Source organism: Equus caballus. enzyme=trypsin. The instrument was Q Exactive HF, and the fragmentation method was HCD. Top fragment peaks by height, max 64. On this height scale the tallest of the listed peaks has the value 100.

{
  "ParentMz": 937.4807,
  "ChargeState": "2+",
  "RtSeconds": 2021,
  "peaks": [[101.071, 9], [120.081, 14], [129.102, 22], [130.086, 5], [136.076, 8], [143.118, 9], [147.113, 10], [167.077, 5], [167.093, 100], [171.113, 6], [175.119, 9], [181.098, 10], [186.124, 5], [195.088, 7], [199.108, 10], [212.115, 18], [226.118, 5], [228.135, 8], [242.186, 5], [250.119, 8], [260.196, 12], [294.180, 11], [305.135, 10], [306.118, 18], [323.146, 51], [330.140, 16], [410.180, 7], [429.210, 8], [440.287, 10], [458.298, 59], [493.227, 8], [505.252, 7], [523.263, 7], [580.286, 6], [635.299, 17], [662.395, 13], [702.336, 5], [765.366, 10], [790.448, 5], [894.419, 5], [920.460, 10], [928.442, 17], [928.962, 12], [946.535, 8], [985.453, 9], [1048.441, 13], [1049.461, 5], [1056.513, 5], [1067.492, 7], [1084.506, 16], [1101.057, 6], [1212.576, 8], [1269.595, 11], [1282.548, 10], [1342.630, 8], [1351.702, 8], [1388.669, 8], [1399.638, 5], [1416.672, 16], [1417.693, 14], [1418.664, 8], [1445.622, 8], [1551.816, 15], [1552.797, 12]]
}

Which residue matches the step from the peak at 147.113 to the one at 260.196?
Difference 113.083, in line with leucine or isoleucine (L/I) (residue mass 113.084).

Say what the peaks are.
Q immonium at 101.071 | F immonium at 120.081 | y1-H2O+ at 129.102 | y1-NH3+ at 130.086 | Y immonium at 136.076 | internal LG-CO at 143.118 | y1+ at 147.113 | a1+ at 167.093 | internal LG at 171.113 | internal PT-H2O at 181.098 | internal PT at 199.108 | internal VQ at 228.135 | y2-H2O+ at 242.186 | y2+ at 260.196 | b2-H2O+ at 305.135 | b2-NH3+ at 306.118 | b2+ at 323.146 | b3+ at 410.180 | y4-H2O+ at 440.287 | y4+ at 458.298 | b9++ at 493.227 | b4-H2O+ at 505.252 | b4+ at 523.263 | b5+ at 580.286 | b12++ at 635.299 | y6+ at 662.395 | b7+ at 765.366 | y7+ at 790.448 | parent-NH3++ at 928.962 | y9+ at 946.535 | b9+ at 985.453 | b10-NH3+ at 1067.492 | b10+ at 1084.506 | b11+ at 1212.576 | b12+ at 1269.595 | y13+ at 1351.702 | a13+ at 1388.669 | b13-NH3+ at 1399.638 | b13+ at 1416.672 | y15+ at 1551.816

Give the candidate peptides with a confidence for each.
H[Carbamidomethyl]QSLGGQYGVQGFPTIK [good, 85%]

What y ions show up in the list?
y1, y2, y4, y6, y7, y9, y13 and y15.

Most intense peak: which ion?
Ion a1+ is the peak at m/z 167.093: the first residue (H), charge 1+, minus CO.